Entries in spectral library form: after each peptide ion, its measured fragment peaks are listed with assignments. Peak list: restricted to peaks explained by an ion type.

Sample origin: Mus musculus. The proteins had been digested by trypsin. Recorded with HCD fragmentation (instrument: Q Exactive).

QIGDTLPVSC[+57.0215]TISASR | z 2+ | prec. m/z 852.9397
```text
169.134 -> I=0.037 [int(PV-CO)]
175.120 -> I=0.043 [y1]
187.108 -> I=0.034 [int(VS)]
197.129 -> I=0.116 [int(PV)]
214.155 -> I=0.182 [a2]
217.082 -> I=0.027 [int(DT)]
224.141 -> I=0.023 [b2-H2O]
225.124 -> I=0.038 [b2-NH3]
242.151 -> I=0.073 [b2]
256.094 -> I=0.034 [int(GDT-H2O)]
274.104 -> I=0.042 [int(GDT)]
282.147 -> I=0.025 [b3-NH3]
310.212 -> I=0.029 [int(LPV)]
387.190 -> I=0.049 [int(IGDT)]
396.190 -> I=0.064 [b4-H2O]
397.173 -> I=0.026 [b4-NH3]
420.224 -> I=0.054 [y4]
497.235 -> I=0.028 [b5-H2O]
498.219 -> I=0.162 [b5-NH3]
515.248 -> I=0.036 [b5]
533.310 -> I=0.025 [y5]
539.269 -> I=0.095 [y10^2+]
610.323 -> I=0.063 [b6-H2O]
628.339 -> I=0.053 [b6]
794.385 -> I=0.042 [y7]
843.927 -> I=0.177 [prec-H2O^2+]
881.419 -> I=0.147 [y8]
980.488 -> I=0.031 [y9]
1077.536 -> I=1.000 [y10]
1190.617 -> I=0.086 [y11]
1291.663 -> I=0.088 [y12]
1463.716 -> I=0.202 [y14]
```
Reliability: very high, 99%